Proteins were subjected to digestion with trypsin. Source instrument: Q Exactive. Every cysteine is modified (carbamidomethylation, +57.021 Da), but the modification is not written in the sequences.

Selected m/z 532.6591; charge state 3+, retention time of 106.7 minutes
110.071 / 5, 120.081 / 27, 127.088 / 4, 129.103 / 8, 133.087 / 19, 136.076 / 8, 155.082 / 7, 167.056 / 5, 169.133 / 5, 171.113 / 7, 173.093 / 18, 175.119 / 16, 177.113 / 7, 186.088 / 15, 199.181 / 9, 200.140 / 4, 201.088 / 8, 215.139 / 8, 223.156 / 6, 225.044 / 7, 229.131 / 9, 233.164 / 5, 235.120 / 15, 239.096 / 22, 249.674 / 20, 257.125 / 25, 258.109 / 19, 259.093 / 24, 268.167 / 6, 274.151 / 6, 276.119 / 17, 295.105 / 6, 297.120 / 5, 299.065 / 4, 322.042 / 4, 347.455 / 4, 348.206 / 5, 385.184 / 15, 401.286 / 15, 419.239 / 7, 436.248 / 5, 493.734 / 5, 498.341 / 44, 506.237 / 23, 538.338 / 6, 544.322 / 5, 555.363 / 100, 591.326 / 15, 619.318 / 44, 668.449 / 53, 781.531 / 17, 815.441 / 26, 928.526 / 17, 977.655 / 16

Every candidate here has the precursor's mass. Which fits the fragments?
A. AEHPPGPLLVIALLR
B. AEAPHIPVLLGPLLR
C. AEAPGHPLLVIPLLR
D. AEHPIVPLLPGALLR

AEAPHIPVLLGPLLR, option B. Looking at matched b and y ions, we get 3 for A, 13 for B, 5 for C and 3 for D.

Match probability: 0.99
Fragment ions: 555.363 y_5, 668.449 y_6, 619.318 b_6, 498.341 y_4, 815.441 b_8, 506.237 b_5, 249.674 y_4++, 173.093 a_2, 781.531 y_7, 928.526 b_9, 175.119 y_1, 977.655 y_9, 591.326 a_6, 235.120 internal PH, 401.286 y_3, 201.088 b_2, 171.113 internal LG, 155.082 internal GP, 419.239 internal APHI, 268.167 internal LGP, 538.338 y_5-NH3, 110.071 immonium H, 544.322 internal PHIPV, 348.206 internal PHI, 127.088 internal GP-CO